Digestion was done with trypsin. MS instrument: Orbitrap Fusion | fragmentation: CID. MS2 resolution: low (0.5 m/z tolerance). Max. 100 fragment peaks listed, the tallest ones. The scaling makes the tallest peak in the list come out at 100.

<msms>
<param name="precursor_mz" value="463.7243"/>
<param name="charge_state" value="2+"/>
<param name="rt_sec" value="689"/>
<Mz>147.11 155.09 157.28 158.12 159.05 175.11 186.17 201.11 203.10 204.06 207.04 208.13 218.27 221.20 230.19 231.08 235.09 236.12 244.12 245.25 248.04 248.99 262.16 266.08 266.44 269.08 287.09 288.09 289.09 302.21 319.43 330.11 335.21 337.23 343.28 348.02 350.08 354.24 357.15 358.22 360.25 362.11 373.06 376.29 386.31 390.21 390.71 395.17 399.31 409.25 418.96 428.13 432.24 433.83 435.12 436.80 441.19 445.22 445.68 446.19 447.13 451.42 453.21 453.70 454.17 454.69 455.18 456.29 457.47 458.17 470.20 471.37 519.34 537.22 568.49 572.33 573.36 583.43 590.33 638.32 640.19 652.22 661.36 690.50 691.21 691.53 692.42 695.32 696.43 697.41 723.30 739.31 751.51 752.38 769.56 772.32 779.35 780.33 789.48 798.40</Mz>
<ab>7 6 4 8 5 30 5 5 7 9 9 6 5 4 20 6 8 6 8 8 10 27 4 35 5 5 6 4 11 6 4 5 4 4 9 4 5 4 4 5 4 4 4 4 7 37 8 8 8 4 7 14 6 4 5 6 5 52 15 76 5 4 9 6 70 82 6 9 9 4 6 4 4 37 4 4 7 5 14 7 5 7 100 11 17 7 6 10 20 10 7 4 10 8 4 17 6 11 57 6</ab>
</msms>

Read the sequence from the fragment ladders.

At charge 2+, a precursor m/z of 463.7243 gives a neutral mass of 925.434 Da.

Starting from water plus a proton (19.018), the y series reads from the C-terminus:
y1 147.11: +128.09 = K/Q
y2 204.06: +56.95 = G
y3 390.21: +186.15 = W
y5 590.33: +200.12 = a gap that could be A + E, or L/I + S, or T + V
y6 661.36: +71.03 = A
y7 789.48: +128.12 = K/Q
The whole peptide (MH+) lies 136.96 above the last y ion, matching H

Reading the b ions from the N-terminus, with a proton (1.007) as the start:
b2 266.08: +265.07 = a gap that could be H + K/Q
b3 337.23: +71.15 = A
b5 537.22: +199.99 = a gap that could be A + E, or L/I + S, or T + V
b6 723.30: +186.08 = W
b7 780.33: +57.03 = G
Gap from the last b ion to MH+ - H2O: 128.10 = K/Q

These steps get as far as H(K/Q)A(199.99 Da)WG(K/Q), leaving the gaps open.

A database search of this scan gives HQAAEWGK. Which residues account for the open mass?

199.99 Da is AE, whose residues add up to 200.080.
Peptide mass: 925.441 Da (calculated).

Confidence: high
Explained peaks: 147.11: y1; 186.17: y2-18; 204.06: y2; 248.04: b2-18; 266.08: b2; 337.23: b3; 390.21: y3; 454.69: p-18^2; 537.22: b5; 572.33: y5-18; 590.33: y5; 661.36: y6; 695.32: a6; 723.30: b6; 772.32: y7-17; 780.33: b7; 789.48: y7